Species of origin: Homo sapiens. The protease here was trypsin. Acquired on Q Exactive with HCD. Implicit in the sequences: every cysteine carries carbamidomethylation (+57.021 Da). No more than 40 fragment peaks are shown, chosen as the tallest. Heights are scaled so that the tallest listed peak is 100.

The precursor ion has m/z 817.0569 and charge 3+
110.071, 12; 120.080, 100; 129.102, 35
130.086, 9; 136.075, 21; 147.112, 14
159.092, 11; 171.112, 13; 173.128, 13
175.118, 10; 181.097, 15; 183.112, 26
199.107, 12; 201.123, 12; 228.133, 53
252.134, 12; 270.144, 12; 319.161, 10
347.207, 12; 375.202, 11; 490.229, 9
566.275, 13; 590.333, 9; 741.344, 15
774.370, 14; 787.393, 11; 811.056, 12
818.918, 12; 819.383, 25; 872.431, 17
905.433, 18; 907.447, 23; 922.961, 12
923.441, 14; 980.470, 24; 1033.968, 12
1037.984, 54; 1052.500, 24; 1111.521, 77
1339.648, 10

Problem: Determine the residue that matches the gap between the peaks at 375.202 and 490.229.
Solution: Between the peaks lies a gap of 115.027, matching aspartate (D), for which the residue mass is 115.027.

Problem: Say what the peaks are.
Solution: 147.112 y1, 590.333 y4, 905.433 y7, 1052.500 y8, 1339.648 y11, 872.431 y15^2, 922.961 y16^2, 980.470 y17^2, 1037.984 y18^2, 1111.521 y19^2, 741.344 y19^3, 774.370 y20^3, 228.133 b3, 375.202 b4, 490.229 b5, 819.383 b8, 129.102 y1-18, 130.086 y1-17, 347.207 a4, 811.056 p-18^3, 171.112 LG internal, 173.128 TV-28 internal, 183.112 TV-18 internal, 201.123 TV internal, 120.080 imm(F), 159.092 imm(W)

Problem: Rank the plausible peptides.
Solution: AGVFDDTLGSFSTVFGEEWKEK (0.90)